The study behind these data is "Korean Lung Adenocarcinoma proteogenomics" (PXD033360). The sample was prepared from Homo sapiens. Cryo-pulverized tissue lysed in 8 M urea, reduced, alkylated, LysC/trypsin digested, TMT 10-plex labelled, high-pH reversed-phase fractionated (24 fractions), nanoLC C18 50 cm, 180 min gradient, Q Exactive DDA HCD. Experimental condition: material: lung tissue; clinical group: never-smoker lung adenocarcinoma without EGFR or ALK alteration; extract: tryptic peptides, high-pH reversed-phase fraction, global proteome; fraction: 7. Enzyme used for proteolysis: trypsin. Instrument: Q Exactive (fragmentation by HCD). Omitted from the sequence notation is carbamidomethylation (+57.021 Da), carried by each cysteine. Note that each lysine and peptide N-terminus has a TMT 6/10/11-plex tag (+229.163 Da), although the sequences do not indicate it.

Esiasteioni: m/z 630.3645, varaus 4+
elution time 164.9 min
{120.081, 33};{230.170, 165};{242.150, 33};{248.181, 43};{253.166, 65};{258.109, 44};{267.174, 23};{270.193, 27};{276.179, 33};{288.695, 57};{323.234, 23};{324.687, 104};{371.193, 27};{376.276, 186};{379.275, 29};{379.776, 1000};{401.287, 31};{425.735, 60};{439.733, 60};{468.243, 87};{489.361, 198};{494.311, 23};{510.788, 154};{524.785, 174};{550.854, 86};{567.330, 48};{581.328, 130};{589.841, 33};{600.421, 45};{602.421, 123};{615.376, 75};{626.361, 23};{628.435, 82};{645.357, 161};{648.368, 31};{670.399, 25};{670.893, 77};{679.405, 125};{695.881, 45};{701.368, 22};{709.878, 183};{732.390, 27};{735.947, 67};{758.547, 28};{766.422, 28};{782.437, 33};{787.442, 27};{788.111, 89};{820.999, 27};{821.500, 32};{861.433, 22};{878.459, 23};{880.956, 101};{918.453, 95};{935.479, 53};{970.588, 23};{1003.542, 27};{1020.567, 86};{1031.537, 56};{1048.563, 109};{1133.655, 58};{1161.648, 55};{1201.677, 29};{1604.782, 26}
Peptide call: FRDTEGLIQEINDLRLK
ID confidence: high
Mods: only the fixed ones
Formula: C106[13C]8H190N28[15N]2O33
Theoretical neutral mass: 2517.4321 Da
Cleavages seen: 13 of 16
Order not shown by the fragments: F1-R2, T4-E5, N12-D13
Ions assigned:
y_4(2+): 379.776
y_2: 489.361
y_1: 376.276
b_10(2+): 709.878
b_7(2+): 524.785
whole tag: 230.170
b_9(2+): 645.357
b_8(2+): 581.328
y_9(2+): 679.405
b_7: 1048.563
b_3(2+): 324.687
b_13(2+): 880.956
b_6-17: 918.453
b_6(2+): 468.243
y_7(2+): 550.854
a_7: 1020.567
y_3-17: 628.435
y_9-17(2+): 670.893
y_8(2+): 615.376
y_10(2+): 735.947
b_5(2+): 439.733
a_8: 1133.655
b_7-17: 1031.537
b_8: 1161.648
b_6: 935.479
QE internal: 258.109
immonium F: 120.081
IQ internal: 242.150
y_12(2+) M+1: 821.500
b_3: 648.368
b_11(2+): 766.422
y_4: 758.547
IQE internal: 371.193
b_4-17: 732.390
y_12(2+): 820.999
LR internal: 270.193
y_9-18(2+): 670.399
b_2(2+): 267.174
b_5: 878.459
y_6-17: 970.588
y_6(2+): 494.311
y_3(2+): 323.234
b_5-17: 861.433
b_10-17(2+): 701.368